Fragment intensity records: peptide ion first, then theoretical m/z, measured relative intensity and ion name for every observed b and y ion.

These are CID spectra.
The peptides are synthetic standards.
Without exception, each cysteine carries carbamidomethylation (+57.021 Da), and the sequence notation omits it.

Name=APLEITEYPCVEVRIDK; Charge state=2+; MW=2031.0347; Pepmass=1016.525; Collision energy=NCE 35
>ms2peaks
282.181   0.04 = b3
375.224   0.59 = y3
411.224   5.93 = b4
524.308   5.68 = b5
531.325   5.36 = y4
558.298   1.84 = y9²⁺
625.356   3.16 = b6
630.393   10.66 = y5
639.829   0.95 = y10²⁺
704.350   0.73 = y11²⁺
754.398   14.67 = b7
759.436   11.18 = y6
811.416   11.25 = y13²⁺
829.416   3.46 = b14²⁺
858.504   3.84 = y7
875.938   12.74 = y14²⁺
885.958   2.16 = b15²⁺
917.461   17.58 = b8
932.480   4.36 = y15²⁺
943.472   20.91 = b16²⁺
981.006   6.92 = y16²⁺
1018.535   0.75 = y8
1115.588   100.00 = y9
1174.545   0.77 = b10
1273.613   5.02 = b11
1278.651   44.56 = y10
1402.656   5.43 = b12
1407.694   14.84 = y11
1501.724   2.76 = b13
1508.741   28.86 = y12
1621.825   7.97 = y13
1657.825   1.47 = b14
1750.868   2.50 = y14
1770.909   1.52 = b15
1863.952   1.55 = y15
1885.936   1.15 = b16
$$$$

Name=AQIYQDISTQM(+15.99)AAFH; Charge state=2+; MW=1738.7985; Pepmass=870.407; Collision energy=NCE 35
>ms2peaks
303.145   4.39 = y2
313.187   6.77 = b3
374.182   6.82 = y3
411.184   0.37 = y7²⁺
445.219   7.24 = y4
476.250   5.79 = b4
511.242   0.19 = y9²⁺
592.255   16.22 = y5
604.309   7.43 = b5
632.785   1.19 = y11²⁺
714.317   9.82 = y12²⁺
719.336   13.23 = b6
720.313   16.43 = y6
770.859   17.87 = y13²⁺
821.361   27.03 = y7
832.420   37.45 = b7
834.888   1.93 = y14²⁺
908.393   100.00 = y8
919.452   9.31 = b8
1020.500   4.83 = b9
1021.477   24.06 = y9
1136.504   39.18 = y10
1148.558   7.92 = b10
1264.563   18.05 = y11
1295.594   7.08 = b11
1366.631   8.84 = b12
1427.626   23.27 = y12
1437.668   6.54 = b13
1540.710   5.00 = y13
1584.736   3.17 = b14
$$$$

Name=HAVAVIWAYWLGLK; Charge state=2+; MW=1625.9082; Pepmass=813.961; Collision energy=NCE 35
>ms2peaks
260.197   3.63 = y2
308.172   15.78 = b3
317.218   6.66 = y3
379.209   20.18 = b4
389.224   1.34 = b7²⁺
430.302   7.48 = y4
478.277   35.99 = b5
506.274   3.48 = b9²⁺
575.326   3.35 = y9²⁺
591.361   54.59 = b6
599.314   13.67 = b10²⁺
616.382   20.69 = y5
684.367   12.93 = b12²⁺
745.432   7.46 = y13²⁺
777.441   47.49 = b7
779.445   38.33 = y6
848.478   26.59 = b8
850.482   43.68 = y7
1011.541   22.96 = b9
1036.562   96.14 = y8
1149.646   100.00 = y9
1197.620   12.87 = b10
1248.714   34.62 = y10
1310.704   15.60 = b11
1319.751   63.57 = y11
1367.726   7.40 = b12
1418.819   70.80 = y12
1480.810   8.35 = b13
1489.857   10.63 = y13
$$$$

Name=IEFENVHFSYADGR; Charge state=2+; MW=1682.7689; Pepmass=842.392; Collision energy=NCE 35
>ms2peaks
243.134   1.41 = b2
347.167   2.74 = y3
390.202   2.45 = b3
408.188   0.28 = y7²⁺
418.204   5.35 = y4
435.211   0.70 = b7²⁺
476.717   1.93 = y8²⁺
519.245   3.09 = b4
526.251   0.34 = y9²⁺
552.261   0.42 = b9²⁺
581.268   12.37 = y5
583.273   6.48 = y10²⁺
633.288   4.36 = b5
647.794   5.44 = y11²⁺
668.300   46.12 = y6
669.312   17.76 = b11²⁺
721.328   63.33 = y12²⁺
732.356   15.76 = b6
755.336   0.09 = b13²⁺
785.850   3.83 = y13²⁺
815.368   60.21 = y7
869.415   23.72 = b7
952.427   100.00 = y8
1016.484   24.28 = b8
1051.496   16.09 = y9
1103.516   8.54 = b9
1165.538   16.82 = y10
1266.579   4.19 = b10
1294.581   5.30 = y11
1337.616   4.14 = b11
1441.650   4.54 = y12
1452.643   29.37 = b12
1509.664   1.07 = b13
$$$$

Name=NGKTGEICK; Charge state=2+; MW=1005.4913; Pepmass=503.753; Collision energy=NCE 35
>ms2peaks
147.113   1.11 = y1
172.072   1.35 = b2
201.111   0.27 = b4²⁺
229.622   0.23 = b5²⁺
275.139   0.17 = y4²⁺
294.143   0.34 = b6²⁺
300.167   5.35 = b3
303.649   0.11 = y5²⁺
307.143   13.23 = y2
350.685   0.65 = b7²⁺
401.214   10.43 = b4
418.221   28.39 = y7²⁺
420.228   18.05 = y3
430.700   1.57 = b8²⁺
446.731   27.22 = y8²⁺
458.236   6.29 = b5
549.270   3.06 = y4
587.278   11.60 = b6
606.292   33.47 = y5
700.362   9.39 = b7
707.339   100.00 = y6
835.434   4.94 = y7
860.393   11.68 = b8
892.456   1.30 = y8
$$$$